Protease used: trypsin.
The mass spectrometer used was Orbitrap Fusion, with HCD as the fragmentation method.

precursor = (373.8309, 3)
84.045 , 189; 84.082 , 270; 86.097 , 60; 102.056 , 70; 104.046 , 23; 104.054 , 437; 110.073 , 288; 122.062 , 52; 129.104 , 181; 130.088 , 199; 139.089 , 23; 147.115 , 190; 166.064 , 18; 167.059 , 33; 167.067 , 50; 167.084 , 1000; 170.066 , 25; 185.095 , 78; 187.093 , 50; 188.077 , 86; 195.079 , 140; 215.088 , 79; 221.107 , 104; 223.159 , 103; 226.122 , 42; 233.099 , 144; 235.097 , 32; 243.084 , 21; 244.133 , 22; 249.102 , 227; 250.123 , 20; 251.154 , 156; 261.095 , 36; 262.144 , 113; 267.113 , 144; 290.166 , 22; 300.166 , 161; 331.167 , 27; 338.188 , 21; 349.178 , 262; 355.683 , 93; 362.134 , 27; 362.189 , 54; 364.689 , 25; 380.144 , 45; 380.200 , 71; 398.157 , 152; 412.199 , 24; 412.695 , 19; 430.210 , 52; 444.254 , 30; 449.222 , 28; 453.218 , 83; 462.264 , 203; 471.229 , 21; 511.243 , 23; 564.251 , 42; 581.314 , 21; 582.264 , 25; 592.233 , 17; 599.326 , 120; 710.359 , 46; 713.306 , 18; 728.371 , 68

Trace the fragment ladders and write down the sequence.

The precursor appears at m/z 373.8309 with charge 3+; its neutral mass is 1118.471 Da.

We read the y series from the C-terminus, starting from water plus a proton (19.018):
y1 147.115: +128.097 = K
y2 262.144: +115.029 = D
y3 349.178: +87.034 = S
y4 462.264: +113.086 = L/I
y5 599.326: +137.062 = H
y6 728.371: +129.045 = E
From the final y ion to the full peptide (MH+): 391.11 = a gap (residues unknown)

The steps fix [391.11]EHLSDK, where a mass stands for residues that they leave open. L = Leu or Ile.

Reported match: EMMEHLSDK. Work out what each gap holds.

Gap 391.11 -> EMM (391.124)
Its calculated mass is 1118.474 Da, and the precursor gives 1118.471.

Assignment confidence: 0.99
Peak labels: [(147.12, "y1 +K"), (262.14, "y2 +D"), (349.18, "y3 +S"), (462.26, "y4 +L"), (599.33, "y5 +H"), (300.17, "y5(2+)"), (728.37, "y6 +E"), (364.69, "y6(2+)"), (430.21, "y7(2+) +M"), (261.10, "b2 +EM"), (129.10, "y1-18"), (130.09, "y1-17"), (244.13, "y2-18"), (331.17, "y3-18"), (444.25, "y4-18"), (581.31, "y5-18"), (710.36, "y6-18"), (355.68, "y6-18(2+)"), (243.08, "b2-18"), (102.06, "a1"), (233.10, "a2"), (223.16, "int. HL-28"), (249.10, "int. EH-18"), (251.15, "int. HL"), (267.11, "int. EH"), (338.19, "int. HLS"), (362.19, "int. EHL-18"), (380.14, "int. MEH-18"), (380.20, "int. EHL"), (398.16, "int. MEH"), (453.22, "int. HLSD"), (511.24, "int. MEHL"), (84.05, "immonium E-18"), (84.08, "immonium K-17"), (86.10, "immonium L/I"), (104.05, "immonium M"), (110.07, "immonium H")]